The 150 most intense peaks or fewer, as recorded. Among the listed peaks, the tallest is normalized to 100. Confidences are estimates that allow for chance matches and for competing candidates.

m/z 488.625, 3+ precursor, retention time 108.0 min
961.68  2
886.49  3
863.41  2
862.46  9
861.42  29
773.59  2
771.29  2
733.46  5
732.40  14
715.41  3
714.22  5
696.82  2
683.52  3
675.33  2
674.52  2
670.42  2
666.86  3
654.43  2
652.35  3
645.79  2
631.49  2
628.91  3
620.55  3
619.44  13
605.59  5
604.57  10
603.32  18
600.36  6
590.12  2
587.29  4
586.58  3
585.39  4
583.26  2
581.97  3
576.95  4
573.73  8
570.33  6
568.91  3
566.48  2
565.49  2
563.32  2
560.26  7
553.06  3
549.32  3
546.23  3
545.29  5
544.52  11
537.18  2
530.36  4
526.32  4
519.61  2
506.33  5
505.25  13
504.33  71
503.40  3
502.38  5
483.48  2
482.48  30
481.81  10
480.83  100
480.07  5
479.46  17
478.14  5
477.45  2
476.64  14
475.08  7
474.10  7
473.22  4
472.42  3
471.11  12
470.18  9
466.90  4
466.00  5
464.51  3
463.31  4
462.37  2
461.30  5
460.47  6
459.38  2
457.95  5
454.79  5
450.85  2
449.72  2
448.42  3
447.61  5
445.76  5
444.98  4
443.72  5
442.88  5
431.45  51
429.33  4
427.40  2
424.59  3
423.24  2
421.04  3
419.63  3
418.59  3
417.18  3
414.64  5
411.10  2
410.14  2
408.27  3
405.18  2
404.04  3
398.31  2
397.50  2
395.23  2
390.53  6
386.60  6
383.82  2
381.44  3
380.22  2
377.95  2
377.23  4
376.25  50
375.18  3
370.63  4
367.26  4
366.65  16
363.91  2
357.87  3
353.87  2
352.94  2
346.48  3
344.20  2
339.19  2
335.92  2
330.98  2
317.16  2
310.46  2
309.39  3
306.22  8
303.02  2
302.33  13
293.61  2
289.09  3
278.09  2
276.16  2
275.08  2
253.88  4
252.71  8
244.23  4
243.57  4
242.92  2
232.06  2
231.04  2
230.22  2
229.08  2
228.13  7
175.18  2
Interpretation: [TMT6plex]-NFQIEVQK[TMT6plex]
Confidence: 90%
Elemental formula: C61[13C]8H112N14[15N]2O18 | Monoisotopic mass: 1462.8550 Da | Matched intensity: 47% | Cleavages seen: 4 of 7 | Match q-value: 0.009 | Organism: Homo sapiens | Order not fixed by the main ion series: N1-Q3, I4-E5
Peak labels: 480.83 -> b6(2+); 504.33 -> y2; 431.45 -> b5(2+); 376.25 -> y1; 482.48 -> parent-H2O(3+); 861.42 -> b5; 603.32 -> y3; 366.65 -> b4(2+) or y4(2+); 732.40 -> y4 or b4; 619.44 -> b3; 302.33 -> y3(2+); 505.25 -> y2+i; 862.46 -> b5+i; 377.23 -> y1+i; 463.31 -> a2; 620.55 -> b3+i

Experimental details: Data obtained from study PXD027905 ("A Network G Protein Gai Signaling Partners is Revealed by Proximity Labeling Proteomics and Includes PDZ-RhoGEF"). Organism of origin: Homo sapiens. Enzyme: trypsin. Tandem mass spectra were obtained on Orbitrap Fusion by means of CID fragmentation. Fragment tolerance: 0.5 m/z.